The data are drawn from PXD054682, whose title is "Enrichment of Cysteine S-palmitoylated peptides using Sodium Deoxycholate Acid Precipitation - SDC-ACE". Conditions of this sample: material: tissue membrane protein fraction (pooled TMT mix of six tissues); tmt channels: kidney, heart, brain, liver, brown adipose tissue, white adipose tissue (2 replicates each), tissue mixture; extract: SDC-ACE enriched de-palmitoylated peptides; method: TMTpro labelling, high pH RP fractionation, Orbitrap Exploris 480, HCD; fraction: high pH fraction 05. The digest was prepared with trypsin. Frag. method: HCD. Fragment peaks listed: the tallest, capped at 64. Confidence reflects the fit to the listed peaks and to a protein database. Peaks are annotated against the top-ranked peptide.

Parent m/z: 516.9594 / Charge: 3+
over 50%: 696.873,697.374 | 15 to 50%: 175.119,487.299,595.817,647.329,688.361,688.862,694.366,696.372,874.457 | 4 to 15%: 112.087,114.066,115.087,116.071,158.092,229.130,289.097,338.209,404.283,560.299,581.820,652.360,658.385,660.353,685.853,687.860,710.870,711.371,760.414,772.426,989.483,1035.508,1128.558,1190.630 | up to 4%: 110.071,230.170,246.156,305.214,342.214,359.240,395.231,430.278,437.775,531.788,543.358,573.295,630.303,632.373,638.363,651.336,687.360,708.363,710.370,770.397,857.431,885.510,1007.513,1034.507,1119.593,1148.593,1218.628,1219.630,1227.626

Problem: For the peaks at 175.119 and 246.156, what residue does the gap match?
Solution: The gap comes to 71.037. The residue that fits is alanine (A), residue mass 71.037.

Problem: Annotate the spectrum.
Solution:
175.119  y1
246.156  y2
359.240  y3
430.278  y4
487.299  y5
647.329  y6
760.414  y7
874.457  y8
989.483  y9
573.295  y10²⁺
404.283  b1
338.209  b3²⁺
395.231  b4²⁺
531.788  b6²⁺
1119.593  b7
560.299  b7²⁺
1190.630  b8
595.817  b8²⁺
652.360  b9²⁺
158.092  y1-NH3
229.130  y2-NH3
342.214  y3-NH3
630.303  y6-NH3
857.431  y8-NH3
1128.558  y10-NH3
543.358  b2-NH3
658.385  b3-NH3
772.426  b4-NH3
885.510  b5-NH3
289.097  int(C[+57.0215]GA)
112.087  Imm-R-NH3
305.214  cleaved tag

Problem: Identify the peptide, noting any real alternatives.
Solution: [+304.2071]-VRDNIC[+57.0215]GALAR
Probability: 99%

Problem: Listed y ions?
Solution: y1, y2, y3, y4, y5, y6, y7, y8, y9 and y10.